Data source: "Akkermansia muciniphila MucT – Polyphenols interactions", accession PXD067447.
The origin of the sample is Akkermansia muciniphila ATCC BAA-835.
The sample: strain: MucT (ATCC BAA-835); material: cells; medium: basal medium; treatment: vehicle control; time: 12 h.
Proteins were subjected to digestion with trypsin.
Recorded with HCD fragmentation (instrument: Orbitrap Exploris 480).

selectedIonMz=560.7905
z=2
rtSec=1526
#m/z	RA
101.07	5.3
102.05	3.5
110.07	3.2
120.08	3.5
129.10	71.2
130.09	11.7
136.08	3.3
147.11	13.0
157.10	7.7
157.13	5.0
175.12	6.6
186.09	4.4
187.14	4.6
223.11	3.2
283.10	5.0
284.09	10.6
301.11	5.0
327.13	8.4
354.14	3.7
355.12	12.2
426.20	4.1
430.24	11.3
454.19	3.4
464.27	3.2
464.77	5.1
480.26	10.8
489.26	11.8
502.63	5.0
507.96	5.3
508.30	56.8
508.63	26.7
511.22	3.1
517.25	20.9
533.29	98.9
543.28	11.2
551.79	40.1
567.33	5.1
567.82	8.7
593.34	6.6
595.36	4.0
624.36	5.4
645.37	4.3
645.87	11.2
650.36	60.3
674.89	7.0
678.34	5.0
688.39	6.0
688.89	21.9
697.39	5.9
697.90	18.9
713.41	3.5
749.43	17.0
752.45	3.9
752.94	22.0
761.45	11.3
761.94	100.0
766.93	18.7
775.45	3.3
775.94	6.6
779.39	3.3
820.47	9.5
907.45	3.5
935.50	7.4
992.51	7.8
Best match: QGDAVGLSFAR
Confidence in the match: confident
Other candidates: none close
Mods: none; Molecular formula: C48H77N15O16; Share of listed intensity explained: 25%; Backbone bonds with an ion: 8 of 10; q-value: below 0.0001; Protein match: DUF58 domain-containing protein (Amuc_2120, B2UPQ1); Location: 119-129; Precursor neutral mass: 1119.566 Da
Ion assignments: a1 = 101.07, imm F = 120.08, y1 = 175.12, b2 = 186.09, b3-H2O = 283.10, b3-NH3 = 284.09, b3 = 301.11, b4-H2O = 354.14, b4-NH3 = 355.12, b5-NH3 = 454.19, y4 = 480.26, b6-NH3 = 511.22, precursor-H2O^2 = 551.79, y5 = 593.34, y6 = 650.36, y7 = 749.43, y8 = 820.47, y9 = 935.50, y10 = 992.51